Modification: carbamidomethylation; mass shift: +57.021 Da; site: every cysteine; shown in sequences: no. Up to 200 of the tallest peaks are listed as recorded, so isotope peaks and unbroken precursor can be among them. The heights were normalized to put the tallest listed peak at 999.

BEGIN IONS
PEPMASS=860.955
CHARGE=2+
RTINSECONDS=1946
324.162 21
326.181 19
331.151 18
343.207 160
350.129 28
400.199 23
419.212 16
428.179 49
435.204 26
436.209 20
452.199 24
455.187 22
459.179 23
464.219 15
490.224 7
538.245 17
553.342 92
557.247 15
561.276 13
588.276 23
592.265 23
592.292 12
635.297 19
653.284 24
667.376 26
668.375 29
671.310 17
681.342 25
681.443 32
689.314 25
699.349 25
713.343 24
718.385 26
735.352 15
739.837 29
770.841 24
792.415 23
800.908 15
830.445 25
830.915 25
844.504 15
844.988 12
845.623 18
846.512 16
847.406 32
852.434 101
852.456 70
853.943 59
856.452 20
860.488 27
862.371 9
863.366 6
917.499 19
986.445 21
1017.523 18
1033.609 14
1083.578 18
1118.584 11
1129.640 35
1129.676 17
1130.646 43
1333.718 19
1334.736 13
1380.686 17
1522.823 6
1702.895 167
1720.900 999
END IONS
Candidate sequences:
  QASTGFPSTYKPLPAR [fairly high]
Formula: C78H121N21O23
Theoretical neutral mass: 1719.8944 Da
Share of listed intensity explained: 58%
Bonds covered: 7 of 15
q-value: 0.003
Organism: Caulobacter vibrioides
Observed mass: 1719.895 Da
Termini: one end was not made by the enzyme
Residues whose order the peaks leave open: Q1-T4, G5-F6, S8-T9, P12-L13, P14-R16
Labelled peaks:
y(3)-NH3 326.181
y(3) 343.207
b(5)-NH3 428.179
y(5) 553.342
b(6) 592.265
y(12)²⁺ 667.376
b(7)-H2O 671.310
b(13)-NH3²⁺ 681.342
y(6) 681.443
b(7) 689.314
y(7) 844.504
precursor-NH3²⁺ 852.434
y(10) 1129.640
y(10) iso1 1130.646
y(12) 1333.718
precursor 1720.900

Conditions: Species of origin: Caulobacter vibrioides NA1000. Recorded for this sample: strain: NA1000; material: whole cells. Protein digestion was performed with trypsin. Run on timsTOF Pro.